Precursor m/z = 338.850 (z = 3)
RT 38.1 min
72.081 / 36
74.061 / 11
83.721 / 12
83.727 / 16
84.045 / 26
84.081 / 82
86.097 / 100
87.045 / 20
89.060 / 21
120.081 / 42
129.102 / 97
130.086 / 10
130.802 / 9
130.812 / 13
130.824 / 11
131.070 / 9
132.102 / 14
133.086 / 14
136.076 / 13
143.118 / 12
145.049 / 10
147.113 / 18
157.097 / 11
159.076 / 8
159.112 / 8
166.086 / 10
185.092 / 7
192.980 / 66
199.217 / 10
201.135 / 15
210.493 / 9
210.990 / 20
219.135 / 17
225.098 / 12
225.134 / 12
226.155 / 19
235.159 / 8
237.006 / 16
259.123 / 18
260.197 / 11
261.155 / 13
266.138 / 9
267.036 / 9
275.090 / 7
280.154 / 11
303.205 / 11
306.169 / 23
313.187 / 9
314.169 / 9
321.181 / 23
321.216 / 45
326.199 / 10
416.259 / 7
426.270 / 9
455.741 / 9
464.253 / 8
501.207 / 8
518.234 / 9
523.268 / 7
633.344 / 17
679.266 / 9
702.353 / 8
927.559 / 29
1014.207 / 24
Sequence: SPKIASHQF
Confidence in the match: 0.99
PTMs: none
Elemental formula: C46H71N13O13
Calculated mass: 1013.5294 Da
Cleavages seen: 6 of 8
Organism: Homo sapiens
Annotated peaks: {"immonium Q-NH3": 84.045, "immonium K-NH3": 84.081, "immonium L/I": 86.097, "immonium F": 120.081, "b3 2+": 157.097, "y1": 166.086, "b2": 185.092, "b3": 313.187, "b4": 426.270, "y8-NH3 2+": 455.741, "y8 2+": 464.253, "y4-NH3": 501.207, "y4": 518.234, "y6": 702.353}

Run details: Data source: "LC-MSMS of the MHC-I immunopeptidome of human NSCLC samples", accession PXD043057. Origin (species): Homo sapiens. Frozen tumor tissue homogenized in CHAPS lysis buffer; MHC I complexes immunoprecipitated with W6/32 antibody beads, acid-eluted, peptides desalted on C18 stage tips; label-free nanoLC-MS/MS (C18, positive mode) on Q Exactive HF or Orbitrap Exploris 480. The sample: material: lung tumor tissue; clinical group: non-small cell lung carcinoma; extract: MHC class I immunoprecipitation (W6/32), eluted peptides. The spectra come from peptides that were not subjected to protease digestion.